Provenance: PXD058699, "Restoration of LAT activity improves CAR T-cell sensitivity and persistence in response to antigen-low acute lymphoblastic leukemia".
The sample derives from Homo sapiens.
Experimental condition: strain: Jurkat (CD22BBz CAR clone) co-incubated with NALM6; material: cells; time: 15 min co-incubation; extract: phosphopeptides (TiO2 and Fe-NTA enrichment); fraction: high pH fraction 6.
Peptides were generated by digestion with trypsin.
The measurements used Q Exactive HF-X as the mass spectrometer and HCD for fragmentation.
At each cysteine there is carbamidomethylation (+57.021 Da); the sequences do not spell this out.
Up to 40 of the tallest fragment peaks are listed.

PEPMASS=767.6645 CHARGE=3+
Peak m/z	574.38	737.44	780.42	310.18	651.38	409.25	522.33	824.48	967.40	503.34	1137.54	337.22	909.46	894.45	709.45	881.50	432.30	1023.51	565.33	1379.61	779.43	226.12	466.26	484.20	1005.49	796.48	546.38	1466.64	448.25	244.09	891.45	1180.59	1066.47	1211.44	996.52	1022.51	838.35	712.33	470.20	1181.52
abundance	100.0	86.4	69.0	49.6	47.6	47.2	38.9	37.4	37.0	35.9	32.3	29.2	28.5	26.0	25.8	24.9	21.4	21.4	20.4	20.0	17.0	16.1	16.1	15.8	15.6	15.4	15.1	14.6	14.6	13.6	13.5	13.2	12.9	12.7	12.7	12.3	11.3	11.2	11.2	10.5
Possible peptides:
  LMHNAS[Phospho]DSEVDQDDVVEWK[Label:2H(4)] - 0.65
  LMHNASDS[Phospho]EVDQDDVVEWK[Label:2H(4)] - 0.30
Source protein: Activity-dependent neuroprotector homeobox protein (ADNP, Q9H2P0)
Species: Homo sapiens
Measured neutral mass: 2299.972 Da
Peak assignments for the leading candidate: y2 (337.22) | y3-18 (448.25) | y3 (466.26) | b9-98^2 (484.20) | y4 (565.33) | y6 (779.43) | b8-98 (838.35) | y7 (894.45) | b9-98 (967.40) | y8-17 (1005.49) | y8 (1022.51) | b10-98 (1066.47) | y9 (1137.54)